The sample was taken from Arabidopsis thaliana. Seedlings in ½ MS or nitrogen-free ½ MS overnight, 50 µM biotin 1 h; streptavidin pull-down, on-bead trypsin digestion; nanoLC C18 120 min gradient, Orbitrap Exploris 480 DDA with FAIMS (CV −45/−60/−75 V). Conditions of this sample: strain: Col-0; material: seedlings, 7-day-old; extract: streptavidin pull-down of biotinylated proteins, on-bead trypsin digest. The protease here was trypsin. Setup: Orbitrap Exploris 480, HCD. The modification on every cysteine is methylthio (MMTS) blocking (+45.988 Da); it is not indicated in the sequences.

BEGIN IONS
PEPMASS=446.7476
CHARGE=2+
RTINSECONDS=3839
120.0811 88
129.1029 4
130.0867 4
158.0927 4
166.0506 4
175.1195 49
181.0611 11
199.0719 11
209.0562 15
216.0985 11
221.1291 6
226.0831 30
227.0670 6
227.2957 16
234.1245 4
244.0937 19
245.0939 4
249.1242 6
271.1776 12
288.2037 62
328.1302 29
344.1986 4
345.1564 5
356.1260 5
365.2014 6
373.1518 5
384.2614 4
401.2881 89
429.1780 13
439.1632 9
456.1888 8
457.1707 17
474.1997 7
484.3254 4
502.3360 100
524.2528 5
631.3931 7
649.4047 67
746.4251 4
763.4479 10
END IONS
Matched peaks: 175.12 is y1, 288.20 is y2, 401.29 is y3, 502.34 is y4, 649.40 is y5, 763.45 is y6, 244.09 is b2, 158.09 is y1-17, 271.18 is y2-17, 384.26 is y3-17, 484.33 is y4-18, 631.39 is y5-18, 746.43 is y6-17, 226.08 is b2-18, 227.07 is b2-17, 373.15 is b3-18, 474.20 is b4-18, 216.10 is a2, 221.13 is FT-28 internal, 249.12 is FT internal, 120.08 is immonium F
Possible identities:
  ENFTILR	near certain, 99%
Mods: none
Formula: C40H65N11O12
Error: -0.9 ppm
Explained intensity: 77%
Cleavages seen: 6 of 6
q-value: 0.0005
Order not fixed by the main ion series: none